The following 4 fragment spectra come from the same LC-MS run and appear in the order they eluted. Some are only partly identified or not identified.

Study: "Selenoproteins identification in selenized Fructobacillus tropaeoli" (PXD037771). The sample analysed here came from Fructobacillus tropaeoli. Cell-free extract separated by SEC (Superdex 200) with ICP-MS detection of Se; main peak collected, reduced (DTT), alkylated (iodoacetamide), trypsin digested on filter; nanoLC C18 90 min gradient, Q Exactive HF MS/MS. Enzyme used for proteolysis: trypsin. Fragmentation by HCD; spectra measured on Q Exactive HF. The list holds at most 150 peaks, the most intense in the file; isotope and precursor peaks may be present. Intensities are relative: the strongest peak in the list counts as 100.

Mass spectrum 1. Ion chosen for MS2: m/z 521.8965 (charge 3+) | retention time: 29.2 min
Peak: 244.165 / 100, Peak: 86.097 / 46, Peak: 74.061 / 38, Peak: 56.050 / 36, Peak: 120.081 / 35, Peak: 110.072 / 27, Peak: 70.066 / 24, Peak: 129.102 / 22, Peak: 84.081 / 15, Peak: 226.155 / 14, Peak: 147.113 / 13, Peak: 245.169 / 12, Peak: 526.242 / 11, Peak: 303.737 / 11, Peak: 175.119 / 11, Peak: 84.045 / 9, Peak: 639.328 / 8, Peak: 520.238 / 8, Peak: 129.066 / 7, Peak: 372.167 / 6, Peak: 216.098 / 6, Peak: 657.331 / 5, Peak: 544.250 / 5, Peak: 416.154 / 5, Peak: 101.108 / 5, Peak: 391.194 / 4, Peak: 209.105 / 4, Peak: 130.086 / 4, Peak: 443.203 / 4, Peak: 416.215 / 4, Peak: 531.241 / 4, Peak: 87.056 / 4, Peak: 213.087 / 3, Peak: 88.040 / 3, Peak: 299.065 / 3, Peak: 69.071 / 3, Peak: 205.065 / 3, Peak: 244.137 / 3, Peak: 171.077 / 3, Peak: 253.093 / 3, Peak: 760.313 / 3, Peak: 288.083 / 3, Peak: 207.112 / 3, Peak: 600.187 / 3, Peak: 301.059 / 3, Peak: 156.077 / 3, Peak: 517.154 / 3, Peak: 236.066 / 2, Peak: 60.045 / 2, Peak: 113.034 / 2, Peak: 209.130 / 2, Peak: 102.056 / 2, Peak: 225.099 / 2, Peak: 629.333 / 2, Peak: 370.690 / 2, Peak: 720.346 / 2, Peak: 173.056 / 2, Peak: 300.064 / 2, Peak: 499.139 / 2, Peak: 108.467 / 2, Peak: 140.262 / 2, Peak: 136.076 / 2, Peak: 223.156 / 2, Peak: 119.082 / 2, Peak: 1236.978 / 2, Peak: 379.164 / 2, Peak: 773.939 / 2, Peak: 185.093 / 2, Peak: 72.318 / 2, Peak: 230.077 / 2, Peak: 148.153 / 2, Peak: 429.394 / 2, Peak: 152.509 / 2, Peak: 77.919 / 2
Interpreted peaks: 175.119 -> y1 +R; 391.194 -> y3 +TD; 520.238 -> y4 +E; 720.346 -> y6 +SI; 216.098 -> b2 +TN; 379.164 -> b3 +Y; 526.242 -> y9-H2O++; 74.061 -> a1; 416.154 -> int(YDH); 60.045 -> imm(S); 70.066 -> imm(P); 84.045 -> imm(E-H2O); 86.097 -> imm(L/I); 87.056 -> imm(N); 88.040 -> imm(D); 102.056 -> imm(E); 110.072 -> imm(H); 136.076 -> imm(Y)
Likeliest peptide: TNYDHPDSIETDR via the M+1 peak (0.45)

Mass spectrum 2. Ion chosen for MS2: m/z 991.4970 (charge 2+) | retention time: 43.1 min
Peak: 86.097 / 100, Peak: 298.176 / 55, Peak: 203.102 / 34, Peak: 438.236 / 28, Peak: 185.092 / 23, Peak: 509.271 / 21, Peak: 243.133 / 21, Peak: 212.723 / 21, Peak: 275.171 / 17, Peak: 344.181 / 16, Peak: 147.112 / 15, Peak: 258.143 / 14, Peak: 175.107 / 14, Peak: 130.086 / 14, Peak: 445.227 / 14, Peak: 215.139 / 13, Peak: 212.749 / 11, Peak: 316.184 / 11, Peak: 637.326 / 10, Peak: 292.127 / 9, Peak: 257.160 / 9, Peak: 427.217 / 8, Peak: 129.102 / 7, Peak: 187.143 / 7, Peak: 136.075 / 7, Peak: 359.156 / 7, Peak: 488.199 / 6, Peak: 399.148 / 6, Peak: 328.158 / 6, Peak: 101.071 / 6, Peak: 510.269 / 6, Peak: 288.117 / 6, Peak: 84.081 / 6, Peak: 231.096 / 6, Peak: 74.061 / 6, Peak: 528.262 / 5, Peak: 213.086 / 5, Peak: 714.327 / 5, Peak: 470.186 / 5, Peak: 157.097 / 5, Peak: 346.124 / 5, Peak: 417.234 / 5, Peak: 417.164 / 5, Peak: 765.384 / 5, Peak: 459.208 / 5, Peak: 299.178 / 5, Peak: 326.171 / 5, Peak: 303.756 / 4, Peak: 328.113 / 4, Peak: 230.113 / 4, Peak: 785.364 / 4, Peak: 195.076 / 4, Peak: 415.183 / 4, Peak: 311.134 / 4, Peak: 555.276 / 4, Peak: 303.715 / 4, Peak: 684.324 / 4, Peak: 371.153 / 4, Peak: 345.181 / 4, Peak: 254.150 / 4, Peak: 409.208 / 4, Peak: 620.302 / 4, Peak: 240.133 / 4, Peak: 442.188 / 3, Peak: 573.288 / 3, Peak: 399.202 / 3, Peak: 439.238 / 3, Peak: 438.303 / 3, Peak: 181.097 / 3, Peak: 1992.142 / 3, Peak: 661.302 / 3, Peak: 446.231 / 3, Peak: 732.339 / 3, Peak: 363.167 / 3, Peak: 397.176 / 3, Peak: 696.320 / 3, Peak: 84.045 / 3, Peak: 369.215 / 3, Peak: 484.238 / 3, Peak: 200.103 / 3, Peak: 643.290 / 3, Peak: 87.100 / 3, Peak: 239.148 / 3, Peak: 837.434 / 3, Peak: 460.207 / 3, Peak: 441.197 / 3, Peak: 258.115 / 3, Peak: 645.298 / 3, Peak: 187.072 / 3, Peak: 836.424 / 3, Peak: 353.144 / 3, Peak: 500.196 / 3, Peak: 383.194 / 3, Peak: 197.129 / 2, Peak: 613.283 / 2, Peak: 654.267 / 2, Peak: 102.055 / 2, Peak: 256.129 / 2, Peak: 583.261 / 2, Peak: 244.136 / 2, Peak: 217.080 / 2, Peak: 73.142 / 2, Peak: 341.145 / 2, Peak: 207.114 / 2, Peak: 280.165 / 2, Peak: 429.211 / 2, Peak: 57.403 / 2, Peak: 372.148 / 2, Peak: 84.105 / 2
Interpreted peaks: 147.112 -> y1 +K; 275.171 -> y2 +Q; 438.236 -> y3 +Y; 509.271 -> y4 +A; 637.326 -> y5 +Q; 765.384 -> y6 +Q; 836.424 -> y7 +A; 203.102 -> b2 +TT; 316.184 -> b3 +I; 445.227 -> b4 +E; 661.302 -> b6 +TD; 732.339 -> b7 +A; 129.102 -> y1-H2O; 130.086 -> y1-NH3; 257.160 -> y2-H2O; 258.143 -> y2-NH3; 620.302 -> y5-NH3; 185.092 -> b2-H2O; 298.176 -> b3-H2O; 427.217 -> b4-H2O; 528.262 -> b5-H2O; 643.290 -> b6-H2O; 714.327 -> b7-H2O; 785.364 -> b8-H2O; 74.061 -> a1; 175.107 -> a2; 417.234 -> a4; 187.072 -> int(DA); 187.143 -> int(TI-CO); 197.129 -> int(TI-H2O); 200.103 -> int(QA); 213.086 -> int(ET-H2O); 215.139 -> int(TI); 217.080 -> int(TD); 230.113 -> int(TQ); 231.096 -> int(ET); 243.133 -> int(IE); 288.117 -> int(TDA); 292.127 -> int(YQ); 326.171 -> int(TIE-H2O); 328.113 -> int(ETD-H2O); 328.158 -> int(QAQ); 344.181 -> int(TIE); 346.124 -> int(ETD); 359.156 -> int(TDAA); 363.167 -> int(QAY); 417.164 -> int(ETDA); 429.211 -> int(TQAQ); 459.208 -> int(IETD); 84.045 -> imm(E-H2O); 84.081 -> imm(K-NH3); 86.097 -> imm(L/I); 101.071 -> imm(Q); 102.055 -> imm(E); 136.075 -> imm(Y); 87.100 -> imm(L/I) isotope; 244.136 -> int(IE) isotope; 299.178 -> b3-H2O isotope; 345.181 -> int(TIE) isotope; 439.238 -> y3 isotope; 446.231 -> b4 isotope; 460.207 -> int(IETD) isotope; 510.269 -> y4 isotope; 837.434 -> y7 isotope
Likeliest peptide: TTIETDAALTQAQQAYQK via the M+1 peak (0.99)
Modifications: none; Elemental formula: C84H137N23O32; Theoretical neutral mass: 1979.9800 Da; Bond coverage: 12 of 17; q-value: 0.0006; Order not fixed by the main ion series: T5-D6, A8-Q11

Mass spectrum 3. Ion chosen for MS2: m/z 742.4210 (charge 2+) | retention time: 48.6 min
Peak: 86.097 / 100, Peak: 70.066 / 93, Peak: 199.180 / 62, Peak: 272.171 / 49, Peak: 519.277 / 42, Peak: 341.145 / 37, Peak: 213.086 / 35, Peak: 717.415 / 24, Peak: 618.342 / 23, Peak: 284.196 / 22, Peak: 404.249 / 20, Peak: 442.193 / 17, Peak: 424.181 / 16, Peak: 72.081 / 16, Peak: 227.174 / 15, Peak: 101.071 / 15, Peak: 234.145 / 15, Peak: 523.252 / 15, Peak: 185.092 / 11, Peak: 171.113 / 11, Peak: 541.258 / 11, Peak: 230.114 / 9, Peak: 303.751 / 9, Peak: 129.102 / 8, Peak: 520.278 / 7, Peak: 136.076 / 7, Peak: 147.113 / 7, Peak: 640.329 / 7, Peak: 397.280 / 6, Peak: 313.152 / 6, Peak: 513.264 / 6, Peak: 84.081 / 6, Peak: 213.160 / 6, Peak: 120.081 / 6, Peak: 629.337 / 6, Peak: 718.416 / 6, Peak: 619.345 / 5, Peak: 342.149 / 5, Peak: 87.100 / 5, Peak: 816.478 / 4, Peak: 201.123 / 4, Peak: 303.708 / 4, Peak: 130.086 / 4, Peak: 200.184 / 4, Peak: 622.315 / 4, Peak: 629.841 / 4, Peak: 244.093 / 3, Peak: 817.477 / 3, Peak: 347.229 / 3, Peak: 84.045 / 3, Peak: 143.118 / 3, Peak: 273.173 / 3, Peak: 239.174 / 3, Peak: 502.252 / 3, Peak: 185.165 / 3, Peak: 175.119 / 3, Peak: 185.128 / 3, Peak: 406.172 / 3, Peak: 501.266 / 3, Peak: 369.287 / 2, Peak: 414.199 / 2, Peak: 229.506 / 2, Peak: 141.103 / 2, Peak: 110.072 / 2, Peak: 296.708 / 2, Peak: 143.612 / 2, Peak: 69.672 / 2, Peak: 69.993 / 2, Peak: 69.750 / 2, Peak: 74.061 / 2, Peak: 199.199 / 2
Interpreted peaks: 147.113 -> y1 +K; 234.145 -> y2 +S; 347.229 -> y3 +L; 404.249 -> y4 +G; 519.277 -> y5 +N[+0.9840]; 618.342 -> y6 +V; 717.415 -> y7 +V; 816.478 -> y8 +V; 629.337 -> y12++; 227.174 -> b2 +LL; 129.102 -> y1-H2O; 130.086 -> y1-NH3; 501.266 -> y5-H2O; 502.252 -> y5-NH3; 199.180 -> a2; 143.118 -> int(GL-CO); 171.113 -> int(GL); 185.092 -> int(PD-CO); 201.123 -> int(TV); 213.086 -> int(PD); 230.114 -> int(QT); 244.093 -> int(DQ); 341.145 -> int(PDQ); 442.193 -> int(PDQT); 541.258 -> int(PDQTV); 640.329 -> int(PDQTVV); 70.066 -> imm(P); 72.081 -> imm(V); 74.061 -> imm(T); 84.045 -> imm(Q-NH3); 84.081 -> imm(K-NH3); 86.097 -> imm(L/I); 101.071 -> imm(Q); 87.100 -> imm(L/I) isotope; 200.184 -> a2 isotope; 342.149 -> int(PDQ) isotope; 520.278 -> y5 isotope; 619.345 -> y6 isotope; 629.841 -> y12++ isotope; 718.416 -> y7 isotope; 817.477 -> y8 isotope
Likeliest peptide: LLPDQTVVVN[+0.9840]GLSK (0.99)
Modifications: deamidation on N10; Elemental formula: C66H114N16O22; Theoretical neutral mass: 1482.8294 Da; Precursor mass error: -1.3 ppm; Bond coverage: 9 of 13; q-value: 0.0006; Order not fixed by the main ion series: P3-T6

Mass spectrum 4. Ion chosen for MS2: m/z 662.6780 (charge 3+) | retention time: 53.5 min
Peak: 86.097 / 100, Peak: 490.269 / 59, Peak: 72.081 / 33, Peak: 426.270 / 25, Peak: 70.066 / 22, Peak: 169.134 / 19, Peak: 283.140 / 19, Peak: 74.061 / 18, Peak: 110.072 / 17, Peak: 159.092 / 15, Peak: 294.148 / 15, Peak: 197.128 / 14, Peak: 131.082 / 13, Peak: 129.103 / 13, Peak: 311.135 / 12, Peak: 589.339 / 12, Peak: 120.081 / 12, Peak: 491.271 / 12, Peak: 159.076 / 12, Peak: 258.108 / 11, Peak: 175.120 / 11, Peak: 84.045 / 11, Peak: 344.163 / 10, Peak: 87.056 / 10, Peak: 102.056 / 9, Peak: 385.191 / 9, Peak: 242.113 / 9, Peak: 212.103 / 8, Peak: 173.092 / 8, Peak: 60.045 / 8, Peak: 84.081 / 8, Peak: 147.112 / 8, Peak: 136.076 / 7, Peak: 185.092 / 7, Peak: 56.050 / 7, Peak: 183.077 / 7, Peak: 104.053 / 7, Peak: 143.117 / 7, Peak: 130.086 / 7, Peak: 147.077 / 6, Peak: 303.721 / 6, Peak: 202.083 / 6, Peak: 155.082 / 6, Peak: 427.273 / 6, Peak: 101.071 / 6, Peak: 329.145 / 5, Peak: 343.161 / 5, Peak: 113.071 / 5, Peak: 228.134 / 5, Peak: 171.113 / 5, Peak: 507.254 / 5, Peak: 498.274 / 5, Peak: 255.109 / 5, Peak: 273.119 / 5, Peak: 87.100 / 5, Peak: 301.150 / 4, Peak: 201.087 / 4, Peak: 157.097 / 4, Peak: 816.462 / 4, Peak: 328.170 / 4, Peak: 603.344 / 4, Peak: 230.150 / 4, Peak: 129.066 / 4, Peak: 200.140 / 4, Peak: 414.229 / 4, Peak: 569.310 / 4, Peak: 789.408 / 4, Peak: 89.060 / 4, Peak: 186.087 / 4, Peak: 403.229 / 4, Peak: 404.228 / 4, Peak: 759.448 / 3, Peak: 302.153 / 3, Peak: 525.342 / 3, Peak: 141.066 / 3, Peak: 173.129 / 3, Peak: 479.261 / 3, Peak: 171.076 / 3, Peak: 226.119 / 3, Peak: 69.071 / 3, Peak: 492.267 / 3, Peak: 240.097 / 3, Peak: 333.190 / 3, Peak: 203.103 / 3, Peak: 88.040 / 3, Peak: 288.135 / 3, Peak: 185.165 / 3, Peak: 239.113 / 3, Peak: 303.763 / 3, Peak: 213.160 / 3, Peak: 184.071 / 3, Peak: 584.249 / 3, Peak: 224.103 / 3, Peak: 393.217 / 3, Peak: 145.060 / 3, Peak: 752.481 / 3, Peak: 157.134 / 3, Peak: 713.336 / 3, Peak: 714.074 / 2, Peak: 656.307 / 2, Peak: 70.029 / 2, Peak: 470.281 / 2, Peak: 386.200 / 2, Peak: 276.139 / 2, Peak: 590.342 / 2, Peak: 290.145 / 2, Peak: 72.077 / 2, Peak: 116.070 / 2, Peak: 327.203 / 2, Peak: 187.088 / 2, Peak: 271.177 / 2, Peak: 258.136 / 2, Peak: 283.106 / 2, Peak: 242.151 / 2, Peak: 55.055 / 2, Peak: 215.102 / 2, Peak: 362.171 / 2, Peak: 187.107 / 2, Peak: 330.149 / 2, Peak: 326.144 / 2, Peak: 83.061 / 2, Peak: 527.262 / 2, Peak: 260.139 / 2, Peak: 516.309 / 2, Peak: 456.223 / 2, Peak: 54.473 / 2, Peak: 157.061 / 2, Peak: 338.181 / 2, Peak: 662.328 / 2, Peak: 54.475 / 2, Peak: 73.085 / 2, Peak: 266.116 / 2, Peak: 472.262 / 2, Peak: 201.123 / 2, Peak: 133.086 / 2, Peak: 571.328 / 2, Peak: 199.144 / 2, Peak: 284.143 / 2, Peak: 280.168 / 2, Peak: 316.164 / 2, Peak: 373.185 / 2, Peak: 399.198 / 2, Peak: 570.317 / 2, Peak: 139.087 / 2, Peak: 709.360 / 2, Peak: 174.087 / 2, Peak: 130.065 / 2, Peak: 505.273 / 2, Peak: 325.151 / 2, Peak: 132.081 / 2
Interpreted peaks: 147.112 -> y1 +K; 74.061 -> y1++; 294.148 -> y2 +M[+15.9949]; 393.217 -> y3 +V; 490.269 -> y4 +P; 589.339 -> y5 +V; 759.448 -> y7 +GI; 816.462 -> y8 +G; 201.087 -> b2 +EA; 258.108 -> b3 +G; 329.145 -> b4 +A; 656.307 -> b7 +PVM; 713.336 -> b8 +G; 129.103 -> y1-H2O; 130.086 -> y1-NH3; 230.150 -> y2-CH4SO; 276.139 -> y2-H2O; 426.270 -> y4-CH4SO; 472.262 -> y4-H2O; 525.342 -> y5-CH4SO; 479.261 -> y10-NH3++; 183.077 -> b2-H2O; 240.097 -> b3-H2O; 311.135 -> b4-H2O; 507.254 -> b6-H2O; 102.056 -> a1; 173.092 -> a2; 301.150 -> a4; 101.071 -> int(AG-CO); 129.066 -> int(AG); 131.082 -> int(SA-CO); 141.066 -> int(SA-H2O); 143.117 -> int(GI-CO); 159.076 -> int(SA); 169.134 -> int(PV-CO); 171.113 -> int(GI); 174.087 -> int(NS-CO); 184.071 -> int(NS-H2O); 185.165 -> int(IV-CO); 186.087 -> int(AN); 197.128 -> int(PV); 202.083 -> int(NS); 213.160 -> int(IV); 226.119 -> int(GAP); 228.134 -> int(GGI); 242.151 -> int(GIA); 255.109 -> int(ANS-H2O); 273.119 -> int(ANS); 288.135 -> int(VMG); 302.153 -> int(MGI); 327.203 -> int(GGIV); 328.170 -> int(PVM); 344.163 -> int(PVM[+15.9949]); 385.191 -> int(PVMG); 386.200 -> int(IANS); 498.274 -> int(PVMGI); 569.310 -> int(PVMGIA); 60.045 -> imm(S); 70.066 -> imm(P); 72.081 -> imm(V); 84.045 -> imm(E-H2O); 84.081 -> imm(K-NH3); 86.097 -> imm(L/I); 87.056 -> imm(N); 104.053 -> imm(M); 73.085 -> imm(V) isotope; 87.100 -> imm(L/I) isotope; 330.149 -> b4 isotope; 427.273 -> y4-CH4SO isotope; 491.271 -> y4 isotope; 570.317 -> int(PVMGIA) isotope; 590.342 -> y5 isotope
Likeliest peptide: EAGAPVMGIANSAGGIVPVM[+15.9949]K via the M+1 peak (0.98)
Modifications: oxidation on M20; Elemental formula: C85H145N23O27S2; Theoretical neutral mass: 1984.0122 Da; Bond coverage: 12 of 20; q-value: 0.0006; Order not fixed by the main ion series: E1-A2, P5-M7, I9-A13, G15-I16